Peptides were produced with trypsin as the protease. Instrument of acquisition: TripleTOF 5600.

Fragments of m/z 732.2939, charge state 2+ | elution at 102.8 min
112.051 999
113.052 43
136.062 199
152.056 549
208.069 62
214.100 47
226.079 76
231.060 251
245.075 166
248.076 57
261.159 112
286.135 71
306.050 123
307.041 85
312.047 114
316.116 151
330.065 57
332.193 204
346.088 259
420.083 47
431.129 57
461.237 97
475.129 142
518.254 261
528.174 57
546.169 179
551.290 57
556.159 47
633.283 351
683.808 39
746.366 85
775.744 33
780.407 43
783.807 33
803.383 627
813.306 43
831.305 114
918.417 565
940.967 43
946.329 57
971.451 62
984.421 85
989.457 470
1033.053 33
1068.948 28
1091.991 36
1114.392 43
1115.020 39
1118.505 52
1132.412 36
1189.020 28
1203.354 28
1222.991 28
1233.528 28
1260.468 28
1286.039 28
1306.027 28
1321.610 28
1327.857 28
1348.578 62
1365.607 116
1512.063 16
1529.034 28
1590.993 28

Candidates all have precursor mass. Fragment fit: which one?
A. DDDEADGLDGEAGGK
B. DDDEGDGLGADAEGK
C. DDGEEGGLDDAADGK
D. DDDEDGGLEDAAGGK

A

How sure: firm, 99%
Peak labels: 261.159 y(3) | 332.193 y(4) | 461.237 y(5) | 518.254 y(6) | 633.283 y(7) | 746.366 y(8) | 803.383 y(9) | 918.417 y(10) | 989.457 y(11) | 1118.505 y(12) | 1233.528 y(13) | 231.060 b(2) | 346.088 b(3) | 475.129 b(4) | 546.169 b(5) | 831.305 b(8) | 946.329 b(9) | 1132.412 b(11) | 1260.468 b(13) | 971.451 y(11)-H2O | 1114.392 b(11)-H2O | 245.075 int. DE | 316.116 int. DEA